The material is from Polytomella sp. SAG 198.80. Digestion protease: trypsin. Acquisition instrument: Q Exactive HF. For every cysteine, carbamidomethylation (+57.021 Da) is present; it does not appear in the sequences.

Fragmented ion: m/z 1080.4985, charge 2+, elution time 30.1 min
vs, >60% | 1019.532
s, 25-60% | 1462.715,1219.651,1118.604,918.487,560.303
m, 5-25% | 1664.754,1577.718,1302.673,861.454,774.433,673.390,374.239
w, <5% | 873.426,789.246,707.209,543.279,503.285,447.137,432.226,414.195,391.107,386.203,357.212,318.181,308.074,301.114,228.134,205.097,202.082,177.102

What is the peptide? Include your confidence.
GFINSDCM[+15.9949]TVTGSTIGENLK
How sure: 99%
Other possibilities: none

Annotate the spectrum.
y3 374.239
y4 503.285
y5 560.303
y6 673.390
y7 774.433
y9 918.487
y10 1019.532
y11 1118.604
y12 1219.651
b2 205.097
b3 318.181
b4 432.226
y3-17 357.212
y5-17 543.279
y14-64 1462.715
a2 177.102
int NS 202.082
int IN 228.134
int GEN 301.114
int CM[+15.9949] 308.074
int IGEN 414.195

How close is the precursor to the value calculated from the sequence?
Theory gives m/z 1080.5010; the error is then -2.3 ppm.

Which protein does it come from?
dihydroxy-acid dehydratase (PPAR00522_LOCUS10829, A0A7S0YG48, Polytomella parva), residues 378 to 397.

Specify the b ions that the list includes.
b2, b3 and b4.